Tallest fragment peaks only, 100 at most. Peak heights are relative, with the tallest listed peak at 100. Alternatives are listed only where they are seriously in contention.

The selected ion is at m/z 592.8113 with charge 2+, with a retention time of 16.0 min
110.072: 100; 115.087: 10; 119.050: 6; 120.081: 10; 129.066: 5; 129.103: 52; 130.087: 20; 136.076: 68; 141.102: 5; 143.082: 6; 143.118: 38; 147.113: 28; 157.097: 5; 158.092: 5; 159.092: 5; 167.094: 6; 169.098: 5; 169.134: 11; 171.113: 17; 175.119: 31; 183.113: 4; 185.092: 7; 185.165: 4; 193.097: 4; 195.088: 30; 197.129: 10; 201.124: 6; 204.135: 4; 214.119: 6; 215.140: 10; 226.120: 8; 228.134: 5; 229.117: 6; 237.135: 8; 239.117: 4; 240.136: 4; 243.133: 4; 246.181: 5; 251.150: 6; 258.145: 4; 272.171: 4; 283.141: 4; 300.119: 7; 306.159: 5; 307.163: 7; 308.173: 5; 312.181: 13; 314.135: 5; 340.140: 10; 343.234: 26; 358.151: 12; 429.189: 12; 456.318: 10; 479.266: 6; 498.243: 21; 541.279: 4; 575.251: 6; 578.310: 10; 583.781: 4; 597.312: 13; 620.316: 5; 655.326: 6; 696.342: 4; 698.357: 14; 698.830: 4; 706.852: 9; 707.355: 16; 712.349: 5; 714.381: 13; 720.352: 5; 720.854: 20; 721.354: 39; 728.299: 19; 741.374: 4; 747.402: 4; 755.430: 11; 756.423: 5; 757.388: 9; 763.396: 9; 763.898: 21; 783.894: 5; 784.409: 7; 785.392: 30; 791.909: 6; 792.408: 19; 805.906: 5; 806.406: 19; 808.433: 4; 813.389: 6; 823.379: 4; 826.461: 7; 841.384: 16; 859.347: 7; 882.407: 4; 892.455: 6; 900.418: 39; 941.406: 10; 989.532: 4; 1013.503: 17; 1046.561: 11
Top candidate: HGYAPSDLPVK as its M+1 isotope (0.90) / VHQVTM[+15.9949]TQPK (0.05)
Calculated monoisotopic mass: 1182.6033 Da; Matched intensity: 38%; Stretches of unproven order: P5-D7
Explained peaks under the best match:
m/z 147.113: y(1)
m/z 246.181: y(2)
m/z 343.234: y(3)
m/z 456.318: y(4)
m/z 755.430: y(7)
m/z 826.461: y(8)
m/z 989.532: y(9)
m/z 1046.561: y(10)
m/z 195.088: b(2)
m/z 358.151: b(3)
m/z 429.189: b(4)
m/z 728.299: b(7)
m/z 841.384: b(8)
m/z 129.103: y(1)-H2O
m/z 130.087: y(1)-NH3
m/z 340.140: b(3)-H2O
m/z 823.379: b(8)-H2O
m/z 167.094: a(2)
m/z 813.389: a(8)
m/z 300.119: internal-PSD
m/z 110.072: imm H
m/z 136.076: imm Y

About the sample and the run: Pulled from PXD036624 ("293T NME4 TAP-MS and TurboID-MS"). This sample is of Homo sapiens origin. Experimental condition: strain: HEK293T; material: cells; treatment: bait: NME4. The digesting enzyme was trypsin. Spectra were recorded on Q Exactive HF using HCD fragmentation.